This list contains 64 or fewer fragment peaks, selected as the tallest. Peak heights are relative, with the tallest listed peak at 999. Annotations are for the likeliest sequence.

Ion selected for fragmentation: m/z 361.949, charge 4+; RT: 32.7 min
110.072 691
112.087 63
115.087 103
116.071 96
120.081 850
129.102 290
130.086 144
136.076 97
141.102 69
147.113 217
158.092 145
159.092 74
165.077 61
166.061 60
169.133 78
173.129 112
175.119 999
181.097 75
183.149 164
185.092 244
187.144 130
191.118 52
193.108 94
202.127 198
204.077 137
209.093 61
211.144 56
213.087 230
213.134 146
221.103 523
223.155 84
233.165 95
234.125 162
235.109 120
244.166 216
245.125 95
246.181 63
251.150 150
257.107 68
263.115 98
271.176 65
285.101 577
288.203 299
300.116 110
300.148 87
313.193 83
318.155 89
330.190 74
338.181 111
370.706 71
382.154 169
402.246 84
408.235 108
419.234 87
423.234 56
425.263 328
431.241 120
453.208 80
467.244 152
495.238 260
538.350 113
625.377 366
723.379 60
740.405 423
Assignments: 175.119 (y1 +R), 288.203 (y2 +L), 425.263 (y3 +H), 213.134 (y3(2+)), 538.350 (y4 +L), 625.377 (y5 +S), 313.193 (y5(2+)), 740.405 (y6 +D), 370.706 (y6(2+)), 419.234 (y7(2+) +P), 285.101 (b2 +M[Oxidation]H), 382.154 (b3 +P), 495.238 (b4 +L), 158.092 (y1-17), 271.176 (y2-17), 408.235 (y3-17), 723.379 (y6-17), 221.103 (b2-64), 318.155 (b3-64), 431.241 (b4-64), 257.107 (a2), 467.244 (a4), 183.149 (int PL-28), 185.092 (int PD-28), 211.144 (int PL), 213.087 (int PD), 223.155 (int LH-28), 251.150 (int LH), 338.181 (int SLH), 453.208 (int DSLH), 110.072 (immonium H), 112.087 (immonium R-17)
Candidate peptides:
1. M[Oxidation]HPLLPDSLHLR (0.99)
Modifications: oxidation on M1
Intensity explained: 63%

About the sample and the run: Proteolysis was carried out with trypsin. The data were collected using HCD fragmentation.